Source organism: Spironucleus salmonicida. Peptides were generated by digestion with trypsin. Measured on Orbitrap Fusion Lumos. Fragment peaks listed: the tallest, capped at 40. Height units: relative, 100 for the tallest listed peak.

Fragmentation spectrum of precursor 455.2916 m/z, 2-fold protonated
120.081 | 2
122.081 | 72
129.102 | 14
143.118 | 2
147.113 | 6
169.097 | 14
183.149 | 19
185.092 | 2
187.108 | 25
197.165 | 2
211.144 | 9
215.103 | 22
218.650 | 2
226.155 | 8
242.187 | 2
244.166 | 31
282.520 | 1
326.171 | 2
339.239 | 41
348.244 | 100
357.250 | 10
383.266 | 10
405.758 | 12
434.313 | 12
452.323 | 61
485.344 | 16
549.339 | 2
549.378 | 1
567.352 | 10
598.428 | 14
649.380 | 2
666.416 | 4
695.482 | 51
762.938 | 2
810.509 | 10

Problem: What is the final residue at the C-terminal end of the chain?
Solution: Lysine, symbol K.

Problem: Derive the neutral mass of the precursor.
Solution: In daltons, 908.569, from (m/z − 1.00728) × 2.

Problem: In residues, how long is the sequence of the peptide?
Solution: It contains 8 residues.

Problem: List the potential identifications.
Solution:
* VDPLKIPK - 99%

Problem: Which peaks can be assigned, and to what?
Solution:
* 147.113 = y1
* 244.166 = y2
* 357.250 = y3
* 485.344 = y4
* 598.428 = y5
* 695.482 = y6
* 348.244 = y6++
* 810.509 = y7
* 405.758 = y7++
* 215.103 = b2
* 666.416 = b6
* 129.102 = y1-H2O
* 226.155 = y2-H2O
* 339.239 = y3-H2O
* 187.108 = a2
* 183.149 = internal-PL-CO
* 211.144 = internal-PL
* 242.187 = internal-LK
* 326.171 = internal-DPL
* 452.323 = internal-PLKI
* 549.378 = internal-PLKIP